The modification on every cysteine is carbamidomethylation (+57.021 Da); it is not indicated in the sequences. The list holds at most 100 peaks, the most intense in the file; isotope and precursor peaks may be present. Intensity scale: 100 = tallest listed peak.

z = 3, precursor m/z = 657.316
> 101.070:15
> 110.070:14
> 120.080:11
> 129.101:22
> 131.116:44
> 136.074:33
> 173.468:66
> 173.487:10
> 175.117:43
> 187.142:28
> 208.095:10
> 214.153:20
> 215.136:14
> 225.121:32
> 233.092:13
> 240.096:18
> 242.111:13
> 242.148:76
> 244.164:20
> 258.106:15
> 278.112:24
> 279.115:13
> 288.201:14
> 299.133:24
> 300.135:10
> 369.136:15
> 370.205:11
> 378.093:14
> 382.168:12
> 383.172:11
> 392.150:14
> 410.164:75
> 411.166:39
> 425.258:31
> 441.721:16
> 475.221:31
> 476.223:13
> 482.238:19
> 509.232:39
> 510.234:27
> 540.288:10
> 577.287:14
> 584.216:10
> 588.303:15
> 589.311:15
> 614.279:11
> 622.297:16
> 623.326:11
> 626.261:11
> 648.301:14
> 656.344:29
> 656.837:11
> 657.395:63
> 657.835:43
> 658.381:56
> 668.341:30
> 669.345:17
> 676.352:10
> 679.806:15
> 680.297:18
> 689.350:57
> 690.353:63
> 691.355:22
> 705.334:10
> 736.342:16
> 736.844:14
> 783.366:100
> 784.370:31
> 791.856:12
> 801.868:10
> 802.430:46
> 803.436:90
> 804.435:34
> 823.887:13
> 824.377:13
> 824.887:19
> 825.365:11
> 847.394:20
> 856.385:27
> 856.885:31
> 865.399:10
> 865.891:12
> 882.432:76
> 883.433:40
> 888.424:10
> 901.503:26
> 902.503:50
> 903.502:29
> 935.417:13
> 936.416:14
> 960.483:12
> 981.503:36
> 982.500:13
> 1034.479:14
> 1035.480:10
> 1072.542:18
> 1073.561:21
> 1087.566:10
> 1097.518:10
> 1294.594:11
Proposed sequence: LQQELDDM[Oxidation]VVDQDHLR (99%)
Modifications: oxidation on M8
Elemental formula: C81H132N24O31S
Calculated monoisotopic mass: 1968.9211 Da
Bond coverage: 12 of 15
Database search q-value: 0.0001
Ions assigned:
y6 783.366
b2 242.148
y7 882.432
y1 175.117
y7 iso1 883.433
y8 981.503
b2-NH3 225.121
y14-NH3++ iso1 856.885
y3 425.258
y6 iso1 784.370
y5 668.341
y14-NH3++ 856.385
a2 214.153
y5 iso1 669.345
y12++ 736.342
y7++ 441.721
y11++ 679.806
immonium Q 101.070
internal DDM[Oxidation] 378.093
y2 288.201
immonium H 110.070
y12++ iso1 736.844
y8 iso1 982.500
b7-H2O 824.377
y13-H2O++ 791.856
y11-CH4SO 1294.594
b3 370.205
y4 540.288
y7-NH3 865.399

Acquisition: Sample from Labeo rohita. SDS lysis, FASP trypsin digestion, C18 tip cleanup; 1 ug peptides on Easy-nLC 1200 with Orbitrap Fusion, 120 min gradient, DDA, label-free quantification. Recorded for this sample: material: intestine tissue; treatment: vehicle (PBS injection); time: 48 hours post infection. Cleaved with trypsin. The instrument in this experiment was Orbitrap Fusion; ions were fragmented by HCD.